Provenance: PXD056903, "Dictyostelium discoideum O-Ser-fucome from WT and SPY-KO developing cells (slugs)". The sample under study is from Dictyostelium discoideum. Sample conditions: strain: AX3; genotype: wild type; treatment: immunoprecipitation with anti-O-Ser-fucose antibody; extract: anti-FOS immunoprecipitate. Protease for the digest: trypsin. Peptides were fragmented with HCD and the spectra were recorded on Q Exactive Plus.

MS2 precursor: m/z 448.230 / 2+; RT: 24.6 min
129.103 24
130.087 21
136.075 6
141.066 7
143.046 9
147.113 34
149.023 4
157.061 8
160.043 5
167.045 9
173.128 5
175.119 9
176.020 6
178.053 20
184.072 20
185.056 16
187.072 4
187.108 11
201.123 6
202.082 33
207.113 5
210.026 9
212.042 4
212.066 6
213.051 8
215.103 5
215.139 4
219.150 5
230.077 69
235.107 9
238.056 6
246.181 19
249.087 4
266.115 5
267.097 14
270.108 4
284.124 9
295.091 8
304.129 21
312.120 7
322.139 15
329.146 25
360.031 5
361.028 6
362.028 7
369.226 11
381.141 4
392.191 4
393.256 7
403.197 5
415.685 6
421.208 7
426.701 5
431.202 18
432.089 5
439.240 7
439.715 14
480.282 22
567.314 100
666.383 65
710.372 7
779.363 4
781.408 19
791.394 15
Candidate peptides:
  NDVSSFVK (99%)
Modified residues: none
Elemental formula: C39H62N10O14
Theoretical neutral mass: 894.4447 Da
Explained intensity: 63%
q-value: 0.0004
Protein match: Mitochondrial substrate carrier family protein ancA (ancA, O97470)
Location: 7-14
Precursor neutral mass: 894.445 Da
Order not fixed by the main ion series: S5-F6
Peaks accounted for:
129.103 24 y1-H2O
130.087 21 y1-NH3
136.075 6 unknown
141.066 7 unknown
143.046 9 unknown
147.113 34 y1
149.023 4 unknown
157.061 8 unknown
160.043 5 unknown
167.045 9 unknown
173.128 5 unknown
175.119 9 unknown
176.020 6 unknown
178.053 20 unknown
184.072 20 unknown
185.056 16 unknown
187.072 4 unknown
187.108 11 int VS
201.123 6 unknown
202.082 33 a2
207.113 5 int SF-CO
210.026 9 unknown
212.042 4 unknown
212.066 6 b2-H2O
213.051 8 b2-NH3
215.103 5 int DV
215.139 4 unknown
219.150 5 unknown
230.077 69 b2
235.107 9 int SF
238.056 6 unknown
246.181 19 y2
249.087 4 unknown
266.115 5 unknown
267.097 14 unknown
270.108 4 unknown
284.124 9 unknown
295.091 8 unknown
304.129 21 int SSF-H2O
312.120 7 b3-NH3
322.139 15 int SSF
329.146 25 b3
360.031 5 unknown
361.028 6 unknown
362.028 7 unknown
369.226 11 unknown
381.141 4 unknown
392.191 4 unknown
393.256 7 unknown
403.197 5 unknown
415.685 6 unknown
421.208 7 int VSSF
426.701 5 unknown
431.202 18 unknown
432.089 5 unknown
439.240 7 unknown
439.715 14 prec-NH3++
480.282 22 y4
567.314 100 y5
666.383 65 y6
710.372 7 unknown
779.363 4 unknown
781.408 19 y7
791.394 15 unknown